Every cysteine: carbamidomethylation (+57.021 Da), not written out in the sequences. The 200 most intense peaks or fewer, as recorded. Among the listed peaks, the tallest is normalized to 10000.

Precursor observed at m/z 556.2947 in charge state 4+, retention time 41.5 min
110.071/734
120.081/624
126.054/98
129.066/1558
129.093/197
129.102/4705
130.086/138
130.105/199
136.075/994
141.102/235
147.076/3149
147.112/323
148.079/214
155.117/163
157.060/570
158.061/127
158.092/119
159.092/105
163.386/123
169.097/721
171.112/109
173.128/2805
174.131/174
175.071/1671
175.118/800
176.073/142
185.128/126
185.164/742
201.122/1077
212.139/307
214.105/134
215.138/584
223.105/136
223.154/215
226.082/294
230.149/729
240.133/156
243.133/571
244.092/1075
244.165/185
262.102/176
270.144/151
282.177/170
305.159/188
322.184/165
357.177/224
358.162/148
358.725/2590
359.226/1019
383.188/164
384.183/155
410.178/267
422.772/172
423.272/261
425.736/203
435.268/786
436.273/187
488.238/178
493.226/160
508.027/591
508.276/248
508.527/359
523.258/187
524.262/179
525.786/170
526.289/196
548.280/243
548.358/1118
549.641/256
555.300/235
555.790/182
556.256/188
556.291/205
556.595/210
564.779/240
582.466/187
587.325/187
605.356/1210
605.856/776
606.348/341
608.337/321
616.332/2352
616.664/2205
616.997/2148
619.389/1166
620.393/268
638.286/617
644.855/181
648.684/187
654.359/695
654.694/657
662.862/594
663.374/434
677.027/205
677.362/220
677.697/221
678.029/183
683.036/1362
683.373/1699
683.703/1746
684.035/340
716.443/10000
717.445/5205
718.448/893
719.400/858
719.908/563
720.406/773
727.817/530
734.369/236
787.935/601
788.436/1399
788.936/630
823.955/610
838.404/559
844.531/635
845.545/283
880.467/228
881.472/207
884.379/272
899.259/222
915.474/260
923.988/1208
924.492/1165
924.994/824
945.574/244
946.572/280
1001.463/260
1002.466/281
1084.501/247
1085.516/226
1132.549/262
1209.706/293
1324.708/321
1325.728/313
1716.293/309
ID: SSSLSNAHIDYTTKPAIIFR selected as M+1 - 90%
Elemental formula: C99H157N27O31 | Calculated monoisotopic mass: 2220.1539 Da | Share of listed intensity explained: 73% | Source protein: Host cell factor 1 (HCFC1, P51610) | Residues: 1963-1982 | Precursor neutral mass: 2221.150 Da (M+1 peak) | Order not shown by the fragments: N6-A7, Y11-T12
Explained peaks: imm(H) = 110.071, imm(F) = 120.081, imm(Y) = 136.075, int(PA-CO) = 141.102, a2 = 147.076, a2 M+1 = 148.079, b2-H2O = 157.060, b2-H2O M+1 = 158.061, y1-NH3 = 158.092, int(PA) = 169.097, int(SL-CO) = 173.128, int(SL-CO) M+1 = 174.131, b2 = 175.071, y1 = 175.118, b2 M+1 = 176.073, int(AI) = 185.128, int(SL) = 201.122, int(TK-H2O) = 212.139, int(TK) = 230.149, b3-H2O = 244.092, b3 = 262.102, y2-NH3 = 305.159, y2 = 322.184, b4-H2O = 357.177, y6++ = 358.725, y6++ M+1 = 359.226, int(SNAH) = 410.178, y7++ = 422.772, y7++ M+1 = 423.272, y3 = 435.268, y3 M+1 = 436.273, int(IDYT) = 493.226, y4 = 548.358, y15+++ = 587.325, y10++ = 605.356, y10++ M+1 = 605.856, y16+++ = 616.332, y16+++ M+1 = 616.664, y16+++ M+2 = 616.997, y5 = 619.389, y5 M+1 = 620.393, y11-NH3++ = 654.359, y11++ = 662.862, y18+++ = 683.036, y18+++ M+1 = 683.373, y18+++ M+2 = 683.703, y18+++ M+3 = 684.035, y6 = 716.443, y6 M+1 = 717.445, y6 M+2 = 718.448, y12++ = 719.400, y12++ M+1 = 719.908, y12++ M+2 = 720.406, y13++ = 787.935, y13++ M+1 = 788.436, y13++ M+2 = 788.936, y7 = 844.531, y15++ = 880.467, y16-NH3++ = 915.474, y16++ = 923.988, y16++ M+1 = 924.492, y16++ M+2 = 924.994, y8 = 945.574, y8 M+1 = 946.572, y10 = 1209.706, y11 = 1324.708

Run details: The material is from Homo sapiens. Fragmentation by HCD.